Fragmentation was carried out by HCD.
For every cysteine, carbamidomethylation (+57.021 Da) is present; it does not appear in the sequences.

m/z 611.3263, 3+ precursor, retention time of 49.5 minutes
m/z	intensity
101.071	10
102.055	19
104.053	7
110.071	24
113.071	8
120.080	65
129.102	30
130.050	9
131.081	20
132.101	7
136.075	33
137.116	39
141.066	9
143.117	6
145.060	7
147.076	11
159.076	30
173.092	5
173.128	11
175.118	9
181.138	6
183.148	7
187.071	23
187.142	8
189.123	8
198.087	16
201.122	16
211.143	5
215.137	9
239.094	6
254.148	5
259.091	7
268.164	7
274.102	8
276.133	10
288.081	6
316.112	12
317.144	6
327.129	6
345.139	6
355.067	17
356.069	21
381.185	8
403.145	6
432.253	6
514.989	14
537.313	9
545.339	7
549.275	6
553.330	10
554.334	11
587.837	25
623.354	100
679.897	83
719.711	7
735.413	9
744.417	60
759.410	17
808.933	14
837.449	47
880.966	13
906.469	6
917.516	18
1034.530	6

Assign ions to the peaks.
y1 +R = 175.118, y4 +VTG = 432.253, y5 +L = 545.339, y8 +PFQ = 917.516, y9++ +R = 537.313, y10++ +T = 587.837, y11++ +A = 623.354, y12++ +I = 679.897, y13++ +E = 744.417, y14++ +E = 808.933, y15++ +G = 837.449, y16++ +S = 880.966, b2 +AS = 159.076, b4 +GE = 345.139, y13-H2O++ = 735.413, b2-H2O = 141.066, b3-H2O = 198.087, b4-H2O = 327.129, a2 = 131.081, a4 = 317.144, internal SG = 145.060, internal AT = 173.092, internal VT-CO = 173.128, internal GE = 187.071, internal VT = 201.122, internal EE = 259.091, internal SGE = 274.102, internal FQ = 276.133, internal GEE = 316.112, internal SGEE = 403.145, immonium Q = 101.071, immonium E = 102.055, immonium F = 120.080

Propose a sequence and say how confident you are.
ASGEEIATRPFQLVTGR
Match probability: 99%

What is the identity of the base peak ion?
The ion y11++ accounts for m/z 623.354: the last 11 residues (ATRPFQLVTGR), charge 2+.

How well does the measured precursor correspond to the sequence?
The m/z calculates to 611.3269, so the error is -0.9 ppm.

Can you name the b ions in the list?
b2 and b4.

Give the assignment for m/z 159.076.
m/z 159.076 is labelled b2, which refers to the first 2 residues (AS), charge 1+.